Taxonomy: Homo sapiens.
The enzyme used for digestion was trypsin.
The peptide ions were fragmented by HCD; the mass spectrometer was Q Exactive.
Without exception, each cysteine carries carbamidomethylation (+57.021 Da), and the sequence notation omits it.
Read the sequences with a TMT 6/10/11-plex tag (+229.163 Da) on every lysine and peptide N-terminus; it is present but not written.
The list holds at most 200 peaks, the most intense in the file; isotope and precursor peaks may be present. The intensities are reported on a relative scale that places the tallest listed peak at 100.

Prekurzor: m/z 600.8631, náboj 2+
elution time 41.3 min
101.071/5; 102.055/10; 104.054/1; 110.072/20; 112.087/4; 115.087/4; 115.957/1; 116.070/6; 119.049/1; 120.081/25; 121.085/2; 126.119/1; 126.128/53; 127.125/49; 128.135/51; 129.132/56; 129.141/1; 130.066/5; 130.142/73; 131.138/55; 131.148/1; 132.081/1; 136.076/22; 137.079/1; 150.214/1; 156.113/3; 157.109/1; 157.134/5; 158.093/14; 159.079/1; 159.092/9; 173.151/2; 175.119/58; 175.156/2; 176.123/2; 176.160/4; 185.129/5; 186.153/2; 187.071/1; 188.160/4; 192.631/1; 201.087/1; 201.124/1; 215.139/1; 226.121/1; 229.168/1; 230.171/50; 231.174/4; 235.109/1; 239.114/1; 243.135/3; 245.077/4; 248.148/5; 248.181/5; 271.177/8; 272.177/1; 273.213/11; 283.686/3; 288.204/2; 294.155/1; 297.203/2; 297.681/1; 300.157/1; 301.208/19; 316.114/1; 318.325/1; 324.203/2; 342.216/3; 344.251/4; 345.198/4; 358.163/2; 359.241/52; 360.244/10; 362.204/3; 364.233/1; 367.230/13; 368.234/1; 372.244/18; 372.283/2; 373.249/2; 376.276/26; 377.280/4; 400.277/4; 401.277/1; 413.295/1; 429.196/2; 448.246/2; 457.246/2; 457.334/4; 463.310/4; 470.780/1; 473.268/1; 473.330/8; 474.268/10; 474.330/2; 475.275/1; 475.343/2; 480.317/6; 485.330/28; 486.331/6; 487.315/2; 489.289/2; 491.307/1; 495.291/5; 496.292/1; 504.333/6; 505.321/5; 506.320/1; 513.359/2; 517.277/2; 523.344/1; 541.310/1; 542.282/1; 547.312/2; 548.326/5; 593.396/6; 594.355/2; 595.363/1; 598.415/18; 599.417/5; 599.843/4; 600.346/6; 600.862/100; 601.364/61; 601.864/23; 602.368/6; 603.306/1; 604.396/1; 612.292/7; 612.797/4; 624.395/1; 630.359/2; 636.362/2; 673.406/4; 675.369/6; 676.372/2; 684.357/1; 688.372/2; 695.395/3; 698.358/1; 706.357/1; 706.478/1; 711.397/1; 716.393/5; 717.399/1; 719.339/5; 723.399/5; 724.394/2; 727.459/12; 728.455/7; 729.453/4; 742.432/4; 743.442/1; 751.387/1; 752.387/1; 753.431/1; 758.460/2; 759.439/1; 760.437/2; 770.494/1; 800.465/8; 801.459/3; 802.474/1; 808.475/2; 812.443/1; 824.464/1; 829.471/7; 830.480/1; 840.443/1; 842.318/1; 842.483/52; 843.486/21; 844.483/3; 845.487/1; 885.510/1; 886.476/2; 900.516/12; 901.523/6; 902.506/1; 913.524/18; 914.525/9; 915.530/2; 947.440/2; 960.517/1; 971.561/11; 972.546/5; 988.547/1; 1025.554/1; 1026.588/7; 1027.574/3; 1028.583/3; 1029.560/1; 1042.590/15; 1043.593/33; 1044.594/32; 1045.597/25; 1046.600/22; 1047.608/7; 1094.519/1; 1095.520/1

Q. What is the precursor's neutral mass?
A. First m/z − 1.00728, then × 2: 1199.712 Da.

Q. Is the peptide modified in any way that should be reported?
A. No, nothing to report.

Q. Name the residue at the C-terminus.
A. That is arginine (R).

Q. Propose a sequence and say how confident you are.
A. AALLEDALR (0.99)

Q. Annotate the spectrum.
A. [(102.055, "imm E"), (112.087, "imm R-NH3"), (126.119, "reporter"), (126.128, "reporter"), (127.125, "reporter"), (128.135, "reporter"), (129.132, "reporter"), (129.141, "reporter"), (130.142, "reporter"), (131.138, "reporter"), (131.148, "reporter"), (157.109, "y_1-H2O+"), (157.134, "int AL-CO"), (158.093, "y_1-NH3+"), (175.119, "y_1+"), (176.123, "y_1+ iso1"), (185.129, "int AL"), (187.071, "int DA"), (215.139, "int LE-CO"), (230.171, "whole tag"), (231.174, "whole tag iso1"), (243.135, "int LE"), (245.077, "int ED"), (271.177, "y_2-NH3+"), (273.213, "a_1+"), (288.204, "y_2+"), (300.157, "int DAL"), (301.208, "b_1+"), (316.114, "int EDA"), (342.216, "y_3-NH3+"), (344.251, "a_2+"), (358.163, "int LED"), (359.241, "y_3+"), (360.244, "y_3+ iso1"), (372.244, "b_2+"), (373.249, "b_2+ iso1"), (429.196, "int LEDA"), (457.246, "y_4-NH3+"), (457.334, "a_3+"), (474.268, "y_4+"), (475.275, "y_4+ iso1"), (485.330, "b_3+"), (486.331, "b_3+ iso1"), (598.415, "b_4+"), (599.417, "b_4+ iso1"), (600.862, "precursor++"), (601.364, "precursor++ iso1"), (601.864, "precursor++ iso2"), (602.368, "precursor++ iso3"), (603.306, "y_5+"), (716.393, "y_6+"), (717.399, "y_6+ iso1"), (727.459, "b_5+"), (842.483, "b_6+"), (843.486, "b_6+ iso1"), (844.483, "b_6+ iso2"), (845.487, "b_6+ iso3"), (900.516, "y_8+"), (901.523, "y_8+ iso1"), (913.524, "b_7+"), (914.525, "b_7+ iso1"), (915.530, "b_7+ iso2")]